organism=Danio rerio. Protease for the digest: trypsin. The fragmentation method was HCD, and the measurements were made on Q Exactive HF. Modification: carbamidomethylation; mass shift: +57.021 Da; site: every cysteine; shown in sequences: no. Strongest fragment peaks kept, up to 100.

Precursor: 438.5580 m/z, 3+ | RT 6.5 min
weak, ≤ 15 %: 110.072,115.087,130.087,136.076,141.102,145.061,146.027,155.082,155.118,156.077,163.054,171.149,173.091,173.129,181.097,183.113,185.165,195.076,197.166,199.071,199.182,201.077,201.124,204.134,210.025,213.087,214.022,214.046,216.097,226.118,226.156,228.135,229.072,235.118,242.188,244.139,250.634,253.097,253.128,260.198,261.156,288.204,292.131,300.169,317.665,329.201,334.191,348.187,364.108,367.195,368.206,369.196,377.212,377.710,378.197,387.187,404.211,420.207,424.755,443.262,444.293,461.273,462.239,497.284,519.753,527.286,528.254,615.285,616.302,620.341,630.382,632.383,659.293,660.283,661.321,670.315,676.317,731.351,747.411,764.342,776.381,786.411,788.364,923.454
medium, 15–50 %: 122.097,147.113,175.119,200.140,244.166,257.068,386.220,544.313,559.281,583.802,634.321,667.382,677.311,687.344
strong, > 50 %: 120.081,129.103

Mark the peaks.
  110.07 immonium H
  120.08 immonium F
  129.10 y1-H2O
  130.09 y1-NH3
  147.11 y1
  226.16 y2-H2O
  244.17 y2
  369.20 b6-H2O++
  378.20 b6++
  462.24 y8++
  519.75 y9++
  528.25 b4
  559.28 y5
  583.80 y10++
  670.32 y6-NH3
  687.34 y6
  786.41 y7

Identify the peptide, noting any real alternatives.
FKDHVQSNNPK (prob. 99%)

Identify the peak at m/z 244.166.
The m/z 244.166 peak is y2, meaning the last 2 residues (PK), charge 1+.